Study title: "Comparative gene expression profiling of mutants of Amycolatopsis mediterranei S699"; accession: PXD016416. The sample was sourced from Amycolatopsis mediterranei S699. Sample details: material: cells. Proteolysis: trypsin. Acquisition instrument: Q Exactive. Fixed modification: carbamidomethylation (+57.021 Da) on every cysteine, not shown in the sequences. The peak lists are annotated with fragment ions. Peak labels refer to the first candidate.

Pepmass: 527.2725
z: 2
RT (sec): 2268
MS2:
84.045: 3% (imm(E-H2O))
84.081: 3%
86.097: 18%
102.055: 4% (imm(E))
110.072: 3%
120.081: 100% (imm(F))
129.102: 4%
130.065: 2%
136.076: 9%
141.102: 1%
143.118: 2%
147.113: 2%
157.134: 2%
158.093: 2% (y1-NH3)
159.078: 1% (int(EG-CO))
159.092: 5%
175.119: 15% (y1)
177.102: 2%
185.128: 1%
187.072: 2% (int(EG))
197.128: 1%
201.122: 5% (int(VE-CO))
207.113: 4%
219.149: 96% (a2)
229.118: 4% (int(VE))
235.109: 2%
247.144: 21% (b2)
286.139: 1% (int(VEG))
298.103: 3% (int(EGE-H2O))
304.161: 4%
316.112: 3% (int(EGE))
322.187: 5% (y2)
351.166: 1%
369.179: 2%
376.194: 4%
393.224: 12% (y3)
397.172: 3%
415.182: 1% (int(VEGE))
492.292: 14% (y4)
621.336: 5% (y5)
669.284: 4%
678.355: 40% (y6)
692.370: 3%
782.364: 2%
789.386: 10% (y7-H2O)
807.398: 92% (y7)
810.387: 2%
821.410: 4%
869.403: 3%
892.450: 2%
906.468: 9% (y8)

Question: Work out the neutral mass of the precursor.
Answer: Applying (m/z − 1.00728) × 2 yields 1052.530 Da.

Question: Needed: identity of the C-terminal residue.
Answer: Arginine, i.e. R.

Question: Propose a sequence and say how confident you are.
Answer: FVEGEVAFR
Conf.: confident
Next best: none

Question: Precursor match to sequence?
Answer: The theoretical m/z is 527.2718, which gives an error of +1.3 ppm.

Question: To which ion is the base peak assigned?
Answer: The ion imm(F) accounts for m/z 120.081: the immonium ion of phenylalanine.

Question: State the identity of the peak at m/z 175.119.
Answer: Peak m/z 175.119 -> y1: the last residue (R), charge 1+.